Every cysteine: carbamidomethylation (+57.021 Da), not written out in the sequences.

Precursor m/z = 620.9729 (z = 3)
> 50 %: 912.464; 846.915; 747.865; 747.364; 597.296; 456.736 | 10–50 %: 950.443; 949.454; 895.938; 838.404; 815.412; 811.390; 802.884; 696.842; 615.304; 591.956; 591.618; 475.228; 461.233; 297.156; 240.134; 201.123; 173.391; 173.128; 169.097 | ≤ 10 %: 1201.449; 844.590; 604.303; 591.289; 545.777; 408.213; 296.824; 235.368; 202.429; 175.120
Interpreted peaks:
| m/z | ion |
|---|---|
| 169.10 | b2 |
| 175.12 | y1 |
| 240.13 | b3 |
| 297.16 | PAQ internal |
| 408.21 | y7^2 |
| 456.74 | y8^2 |
| 475.23 | b10^2 |
| 597.30 | y17^3 |
| 604.30 | y11^2 |
| 615.30 | precursor-NH3^3 |
| 696.84 | y13^2 |
| 747.36 | y14^2 |
| 747.87 | y14^2 13C |
| 802.88 | y15-NH3^2 |
| 811.39 | y15^2 |
| 815.41 | y7 |
| 838.40 | y16-NH3^2 |
| 846.92 | y16^2 |
| 912.46 | y8 |
| 949.45 | b10 |
Top hit: APAQTGQASHPPMTPVDR
ID confidence: 90%
Elemental formula: C78H125N25O26S
Calculated mass: 1859.8948 Da
Error: +1.1 ppm
Explained intensity: 77%
Cleavages seen: 9 of 17
From protein: Succinate-acetate/proton symporter SatP (satP, A0A0D8FSR3)
Position in protein: 194-211
Protein's organism: Ferrimicrobium acidiphilum
Observed mass: 1859.897 Da
Residues whose order the peaks leave open: G6-Q7, A8-H10, P12-D17

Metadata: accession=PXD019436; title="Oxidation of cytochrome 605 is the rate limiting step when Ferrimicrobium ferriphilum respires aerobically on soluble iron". The biological material was derived from Ferrimicrobium acidiphilum DSM 19497. Proteolytic enzyme: trypsin. Data were collected with HCD fragmentation on Orbitrap Fusion.